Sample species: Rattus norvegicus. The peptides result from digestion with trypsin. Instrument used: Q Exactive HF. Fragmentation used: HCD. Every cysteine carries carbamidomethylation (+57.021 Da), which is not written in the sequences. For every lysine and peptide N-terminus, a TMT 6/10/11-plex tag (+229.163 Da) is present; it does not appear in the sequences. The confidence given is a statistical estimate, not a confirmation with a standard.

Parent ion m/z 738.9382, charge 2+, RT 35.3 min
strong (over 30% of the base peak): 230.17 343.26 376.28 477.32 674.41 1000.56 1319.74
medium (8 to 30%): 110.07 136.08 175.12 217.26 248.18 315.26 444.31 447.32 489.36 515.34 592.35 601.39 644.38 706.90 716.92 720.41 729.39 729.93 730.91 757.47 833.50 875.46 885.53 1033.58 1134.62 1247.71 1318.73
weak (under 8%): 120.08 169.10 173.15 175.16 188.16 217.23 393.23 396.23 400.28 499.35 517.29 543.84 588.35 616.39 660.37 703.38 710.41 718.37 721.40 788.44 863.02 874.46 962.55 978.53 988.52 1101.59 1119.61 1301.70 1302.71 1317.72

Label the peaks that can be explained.
376.28 -> y1 +K; 477.32 -> y2 +T; 592.35 -> y3 +D; 720.41 -> y4 +Q; 833.50 -> y5 +L; 962.55 -> y6 +E; 1033.58 -> y7 +A; 517.29 -> y7²⁺; 1134.62 -> y8 +T; 343.26 -> b1 +L; 444.31 -> b2 +T; 515.34 -> b3 +A; 644.38 -> b4 +E; 757.47 -> b5 +L; 885.53 -> b6 +Q; 1000.56 -> b7 +D; 1101.59 -> b8 +T; 703.38 -> y4-NH3; 315.26 -> a1; 616.39 -> a4; 729.93 -> precursor-H2O²⁺; 230.17 -> cleaved tag

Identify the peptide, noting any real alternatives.
LTAELQDTK, confident

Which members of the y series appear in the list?
y1, y2, y3, y4, y5, y6, y7 and y8.